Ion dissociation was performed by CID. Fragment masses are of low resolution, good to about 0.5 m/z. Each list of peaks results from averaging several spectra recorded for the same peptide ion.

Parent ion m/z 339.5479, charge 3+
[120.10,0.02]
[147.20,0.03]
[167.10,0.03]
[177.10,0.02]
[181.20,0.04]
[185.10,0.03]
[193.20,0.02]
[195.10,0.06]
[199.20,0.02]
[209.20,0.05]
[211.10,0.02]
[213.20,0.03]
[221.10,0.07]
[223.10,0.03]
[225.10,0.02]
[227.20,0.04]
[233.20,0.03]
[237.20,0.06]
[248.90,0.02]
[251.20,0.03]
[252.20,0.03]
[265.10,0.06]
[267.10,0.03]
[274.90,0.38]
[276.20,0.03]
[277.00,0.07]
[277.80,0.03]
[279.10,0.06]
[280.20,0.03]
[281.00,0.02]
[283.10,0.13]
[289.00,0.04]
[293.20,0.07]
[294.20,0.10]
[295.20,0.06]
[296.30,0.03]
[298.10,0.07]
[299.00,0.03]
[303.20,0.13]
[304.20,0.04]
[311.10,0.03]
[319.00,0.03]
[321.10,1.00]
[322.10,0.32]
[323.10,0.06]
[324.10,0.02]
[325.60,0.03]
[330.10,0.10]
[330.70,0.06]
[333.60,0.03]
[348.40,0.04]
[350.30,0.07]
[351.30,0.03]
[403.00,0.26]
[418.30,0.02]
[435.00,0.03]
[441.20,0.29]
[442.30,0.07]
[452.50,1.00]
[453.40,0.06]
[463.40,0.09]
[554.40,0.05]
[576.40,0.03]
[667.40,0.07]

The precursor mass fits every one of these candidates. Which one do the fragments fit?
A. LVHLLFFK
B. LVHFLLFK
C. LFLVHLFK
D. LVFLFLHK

LVHLLFFK, choice A. The number of matched b and y ions is 14 for A, 8 for B, 4 for C and 5 for D.

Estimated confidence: secure
Fragment ions: {"immonium F": 120.10, "y1+": 147.20, "b2+": 213.20, "y2+": 294.20, "b3+": 350.30, "b3+ isotope": 351.30, "y6++": 403.00, "y3+": 441.20, "y3+ isotope": 442.30, "y7++": 452.50, "b4+": 463.40, "y4+": 554.40, "b5+": 576.40, "y5+": 667.40}